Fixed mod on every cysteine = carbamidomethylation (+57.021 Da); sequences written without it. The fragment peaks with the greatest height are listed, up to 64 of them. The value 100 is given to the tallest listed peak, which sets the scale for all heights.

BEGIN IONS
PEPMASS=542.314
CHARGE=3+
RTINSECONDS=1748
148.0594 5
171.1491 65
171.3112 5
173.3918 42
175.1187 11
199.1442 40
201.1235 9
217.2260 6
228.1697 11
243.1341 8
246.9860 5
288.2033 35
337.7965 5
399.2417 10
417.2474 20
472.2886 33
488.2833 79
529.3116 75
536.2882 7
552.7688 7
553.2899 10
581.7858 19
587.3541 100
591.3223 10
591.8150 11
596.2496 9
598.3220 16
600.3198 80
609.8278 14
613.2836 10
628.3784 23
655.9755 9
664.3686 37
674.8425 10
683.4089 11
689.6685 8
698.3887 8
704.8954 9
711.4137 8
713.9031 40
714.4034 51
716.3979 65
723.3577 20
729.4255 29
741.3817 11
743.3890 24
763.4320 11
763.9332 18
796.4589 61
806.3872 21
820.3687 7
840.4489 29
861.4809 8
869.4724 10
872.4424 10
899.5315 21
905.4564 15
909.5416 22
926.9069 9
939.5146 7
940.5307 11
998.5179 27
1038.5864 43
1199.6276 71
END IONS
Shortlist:
1. VVVKPGTDLEVAELR (almost certain, 99%)
Theoretical neutral mass: 1623.9196 Da
Backbone bonds with an ion: 11 of 14
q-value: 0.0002
From protein: Long-chain-fatty-acid--CoA ligase (FEAC_23600, A0A0D8FRX7)
Organism: Ferrimicrobium acidiphilum
Order taken from the database: P5-D8
Annotation: 171.1491 = a2, 175.1187 = y1, 199.1442 = b2, 228.1697 = int. VK, 243.1341 = int. LE, 288.2033 = y2, 399.2417 = y3-H2O, 417.2474 = y3, 488.2833 = y4, 587.3541 = y5, 591.3223 = y11-H2O^2, 600.3198 = y11^2, 613.2836 = int. PGTDLE, 664.3686 = y12^2, 698.3887 = y6-H2O, 704.8954 = y13-H2O^2, 713.9031 = y13^2, 714.4034 = y13^2 M+1, 716.3979 = y6, 763.4320 = y14^2, 763.9332 = y14^2 M+1, 796.4589 = b8, 909.5416 = b9, 1038.5864 = b10, 1199.6276 = y11

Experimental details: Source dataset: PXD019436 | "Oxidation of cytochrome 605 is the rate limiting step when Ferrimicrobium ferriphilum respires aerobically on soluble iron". This sample is of Ferrimicrobium acidiphilum DSM 19497 origin. Experimental condition: run type: fraction series; strain: DSM 19497; material: cells; fraction: basic reverse phase fraction 08. Digestion: trypsin. Instrument used: Orbitrap Fusion. Fragmentation used: HCD.